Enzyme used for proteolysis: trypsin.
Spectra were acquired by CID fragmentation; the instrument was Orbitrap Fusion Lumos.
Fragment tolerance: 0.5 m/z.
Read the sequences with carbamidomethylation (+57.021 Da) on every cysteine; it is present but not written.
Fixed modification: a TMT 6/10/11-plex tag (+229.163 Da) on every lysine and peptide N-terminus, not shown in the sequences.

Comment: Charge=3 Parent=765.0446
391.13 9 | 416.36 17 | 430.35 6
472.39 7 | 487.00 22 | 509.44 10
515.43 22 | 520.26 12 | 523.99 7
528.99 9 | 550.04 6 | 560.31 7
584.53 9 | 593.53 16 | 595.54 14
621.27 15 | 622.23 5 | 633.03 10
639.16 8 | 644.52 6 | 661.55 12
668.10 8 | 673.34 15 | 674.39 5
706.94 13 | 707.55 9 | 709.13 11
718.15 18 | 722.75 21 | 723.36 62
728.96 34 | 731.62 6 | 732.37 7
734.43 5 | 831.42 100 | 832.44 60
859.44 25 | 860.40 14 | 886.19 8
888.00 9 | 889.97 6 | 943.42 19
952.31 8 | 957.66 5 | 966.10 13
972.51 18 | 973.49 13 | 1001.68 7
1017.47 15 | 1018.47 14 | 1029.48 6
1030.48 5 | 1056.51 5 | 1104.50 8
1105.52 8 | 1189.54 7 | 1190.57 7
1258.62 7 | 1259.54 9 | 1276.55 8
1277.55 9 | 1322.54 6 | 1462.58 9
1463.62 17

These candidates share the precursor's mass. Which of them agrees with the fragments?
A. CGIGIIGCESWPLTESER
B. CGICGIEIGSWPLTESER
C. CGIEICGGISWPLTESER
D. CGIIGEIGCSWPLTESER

Answer: D
Ion types: b and y; matched: 14 for A, 15 for B, 14 for C and 21 for D.

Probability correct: 0.99
Annotated peaks: 831.42 is y7, 832.44 is y7 isotope, 859.44 is b6, 487.00 is b7 2+, 515.43 is b8 2+, 722.75 is b11-H2O 2+, 972.51 is b7, 718.15 is y12 2+, 416.36 is y7 2+, 1017.47 is y8, 621.27 is y5, 673.34 is b4, 595.54 is b9 2+, 860.40 is b6 isotope, 973.49 is b7 isotope, 661.55 is y11 2+, 520.26 is y4, 633.03 is y10 2+, 509.44 is y8 2+, 391.13 is y3, 1462.58 is b11, 1104.50 is y9, 1276.55 is b10, 560.31 is b3, 1258.62 is b10-H2O, 1189.54 is b9, 1029.48 is b8, 622.23 is y5 isotope, 674.39 is b4 isotope, 734.43 is y6